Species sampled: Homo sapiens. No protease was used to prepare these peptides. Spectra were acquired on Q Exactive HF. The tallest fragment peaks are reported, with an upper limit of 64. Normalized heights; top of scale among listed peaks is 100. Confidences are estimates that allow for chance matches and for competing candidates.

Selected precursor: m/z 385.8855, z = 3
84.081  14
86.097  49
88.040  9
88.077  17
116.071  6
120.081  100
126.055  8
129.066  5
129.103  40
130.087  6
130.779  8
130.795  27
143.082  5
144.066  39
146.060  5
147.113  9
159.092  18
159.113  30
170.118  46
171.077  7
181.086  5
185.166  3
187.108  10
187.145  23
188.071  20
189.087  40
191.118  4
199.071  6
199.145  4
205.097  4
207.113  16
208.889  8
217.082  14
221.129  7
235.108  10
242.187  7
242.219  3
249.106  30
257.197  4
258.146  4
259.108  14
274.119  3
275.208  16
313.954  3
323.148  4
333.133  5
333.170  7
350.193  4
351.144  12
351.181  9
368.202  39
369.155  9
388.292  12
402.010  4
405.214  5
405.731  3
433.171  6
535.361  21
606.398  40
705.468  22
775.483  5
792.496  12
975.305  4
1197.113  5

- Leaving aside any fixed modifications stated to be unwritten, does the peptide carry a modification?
  Negative.

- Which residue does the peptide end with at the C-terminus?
  Lysine, written K.

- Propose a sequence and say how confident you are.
  DTFSVAFIKK
Est. probability: 0.99

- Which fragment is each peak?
  y1 147.113, y2 275.208, y3 388.292, y4 535.361, y5 606.398, y6 705.468, y7 792.496, b2 217.082, y1-H2O 129.103, y1-NH3 130.087, y2-H2O 257.197, b2-H2O 199.071, b4-H2O 433.171, a1 88.040, a2 189.087, int SVA 258.146, int FSVA 405.214, immonium K-NH3 84.081, immonium L/I 86.097, immonium F 120.081

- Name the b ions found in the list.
  b2.